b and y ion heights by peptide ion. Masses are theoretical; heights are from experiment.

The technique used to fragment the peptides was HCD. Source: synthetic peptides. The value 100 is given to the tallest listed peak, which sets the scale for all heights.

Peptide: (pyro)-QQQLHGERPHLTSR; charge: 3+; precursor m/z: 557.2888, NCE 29
• (595.313 | 100.00) y10++
• (526.783 | 89.99) y9++
• (368.156 | 43.99) b3+
• (651.855 | 25.00) y11++
• (618.299 | 13.00) b5+
• (240.098 | 11.00) b2+
• (433.751 | 9.00) y7++
• (480.736 | 9.00) b8++
• (715.884 | 9.00) y12++
• (481.241 | 8.00) b4+
• (498.273 | 7.00) y8++
• (710.394 | 7.00) y6+
• (175.119 | 4.00) y1+
• (355.701 | 3.00) y6++
• (597.792 | 3.00) b10++
• (363.199 | 2.00) y3+
• (476.283 | 2.00) y4+
• (654.334 | 2.00) b11++
• (675.321 | 2.00) b6+
• (748.374 | 2.00) b13++
• (804.363 | 2.00) b7+
• (529.262 | 1.00) b9++

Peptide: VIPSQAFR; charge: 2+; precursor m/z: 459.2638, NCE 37
• (705.368 | 100.00) y6+
• (608.315 | 87.01) y5+
• (521.283 | 26.00) y4+
• (175.119 | 18.01) y1+
• (353.188 | 14.00) y6++
• (393.224 | 13.00) y3+
• (213.160 | 8.00) b2+
• (322.187 | 6.00) y2+

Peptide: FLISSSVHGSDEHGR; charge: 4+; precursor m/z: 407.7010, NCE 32
• (757.322 | 100.00) y7+
• (447.694 | 91.99) y8++
• (627.777 | 68.02) y12++
• (894.381 | 45.00) y8+
• (498.242 | 30.00) y4+
• (584.260 | 21.00) y11++
• (369.199 | 20.00) y3+
• (261.160 | 18.99) b2+
• (700.301 | 18.01) y6+
• (540.745 | 15.00) y10++
• (232.140 | 12.00) y2+
• (497.228 | 11.00) y9++
• (379.165 | 9.00) y7++
• (175.119 | 8.00) y1+
• (185.103 | 7.00) y3++
• (613.269 | 7.00) y5+
• (298.799 | 5.00) y8+++
• (350.654 | 4.00) y6++
• (389.843 | 4.00) y11+++
• (249.625 | 3.00) y4++
• (418.853 | 3.00) y12+++
• (684.319 | 3.00) y13++
• (993.450 | 3.00) y9+
• (1080.482 | 3.00) y10+
• (360.832 | 2.00) y10+++
• (307.138 | 1.00) y5++

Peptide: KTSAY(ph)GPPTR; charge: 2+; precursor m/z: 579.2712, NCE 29
• (928.392 | 100.00) y8+
• (1029.440 | 81.98) y9+
• (527.294 | 25.00) y5+
• (841.360 | 24.00) y7+
• (230.150 | 22.00) b2+
• (770.323 | 21.00) y6+
• (470.272 | 17.00) y4+
• (175.119 | 9.00) y1+
• (688.270 | 8.00) b6+
• (515.224 | 6.00) y9++
• (464.700 | 5.00) y8++
• (631.249 | 5.00) b5+
• (317.182 | 4.00) b3+
• (373.219 | 4.00) y3+
• (388.219 | 4.00) b4+
• (421.184 | 3.00) y7++
• (983.423 | 3.00) b9+
• (785.323 | 2.00) b7+